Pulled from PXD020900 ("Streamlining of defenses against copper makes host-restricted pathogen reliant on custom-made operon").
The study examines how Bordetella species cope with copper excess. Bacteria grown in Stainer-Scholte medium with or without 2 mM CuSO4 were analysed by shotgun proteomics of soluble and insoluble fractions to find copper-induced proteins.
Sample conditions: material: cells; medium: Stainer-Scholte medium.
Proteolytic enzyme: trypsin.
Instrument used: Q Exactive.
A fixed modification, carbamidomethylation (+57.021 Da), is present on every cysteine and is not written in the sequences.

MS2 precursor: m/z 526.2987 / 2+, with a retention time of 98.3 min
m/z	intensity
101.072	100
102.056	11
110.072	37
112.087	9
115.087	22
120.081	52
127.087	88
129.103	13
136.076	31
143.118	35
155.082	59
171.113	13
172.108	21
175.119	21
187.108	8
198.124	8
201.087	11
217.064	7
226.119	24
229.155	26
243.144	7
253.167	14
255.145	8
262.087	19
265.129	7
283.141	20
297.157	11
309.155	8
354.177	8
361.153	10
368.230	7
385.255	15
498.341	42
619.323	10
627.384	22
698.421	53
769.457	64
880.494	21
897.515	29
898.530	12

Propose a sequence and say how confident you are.
GPQAAEIRPL 0.99

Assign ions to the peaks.
Imm-Q = 101.07, Imm-E = 102.06, Imm-R-NH3 = 112.09, a2 = 127.09, b2 = 155.08, int(PQ-CO) = 198.12, int(AE) = 201.09, int(PQ) = 226.12, y2 = 229.16, a3 = 255.15, b3-H2O = 265.13, b3 = 283.14, int(PQA) = 297.16, b4 = 354.18, y3-NH3 = 368.23, y3 = 385.26, y4 = 498.34, y5 = 627.38, y6 = 698.42, y7 = 769.46, y8-NH3 = 880.49, y8 = 897.52

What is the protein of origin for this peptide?
7.4 kDa cold shock protein (cspA, A0ABR4RJ71), residues 59 to 68.

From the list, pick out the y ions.
y2, y3, y4, y5, y6, y7 and y8.